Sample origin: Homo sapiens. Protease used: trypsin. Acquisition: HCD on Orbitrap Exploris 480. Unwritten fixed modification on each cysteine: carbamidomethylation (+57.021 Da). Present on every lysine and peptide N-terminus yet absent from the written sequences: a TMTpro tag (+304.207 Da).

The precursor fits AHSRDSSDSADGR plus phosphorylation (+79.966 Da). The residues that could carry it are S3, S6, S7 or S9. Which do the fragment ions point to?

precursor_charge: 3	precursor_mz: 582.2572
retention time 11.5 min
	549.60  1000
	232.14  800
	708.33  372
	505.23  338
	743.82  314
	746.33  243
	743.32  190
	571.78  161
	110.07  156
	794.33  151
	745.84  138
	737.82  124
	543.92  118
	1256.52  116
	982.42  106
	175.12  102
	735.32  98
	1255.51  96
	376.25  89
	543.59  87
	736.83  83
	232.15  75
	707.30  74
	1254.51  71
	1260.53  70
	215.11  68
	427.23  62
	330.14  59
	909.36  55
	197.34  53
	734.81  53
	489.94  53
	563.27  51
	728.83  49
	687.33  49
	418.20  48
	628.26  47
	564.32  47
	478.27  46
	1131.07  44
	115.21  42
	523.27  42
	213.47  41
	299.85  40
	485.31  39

The modification is assigned to S3: AHS[Phospho]RDSSDSADGR. S3 fits y8+ at 794.33 and y9+ at 909.36; the alternative, S6, fails to. S3, not S7, is consistent with y7+ at 707.30, y8+ at 794.33 and y9+ at 909.36. Supporting ion data: y5+ at 505.23, y7+ at 707.30 and y8+ at 794.33. Fit: S3, not S9.

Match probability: 0.99
Ion assignments:
| m/z | ion |
|---|---|
| 110.07 | H immonium |
| 175.12 | y1+ |
| 215.11 | y2-NH3+ |
| 232.14 | y2+ |
| 330.14 | y3-NH3+ |
| 376.25 | b1+ |
| 418.20 | y4+ |
| 427.23 | b5-H3PO4++ |
| 485.31 | a2+ |
| 505.23 | y5+ |
| 549.60 | prec-H3PO4+++ |
| 571.78 | b8-H3PO4++ |
| 707.30 | y7+ |
| 708.33 | b11-H3PO4++ |
| 736.83 | b12-H3PO4++ |
| 794.33 | y8+ |
| 909.36 | y9+ |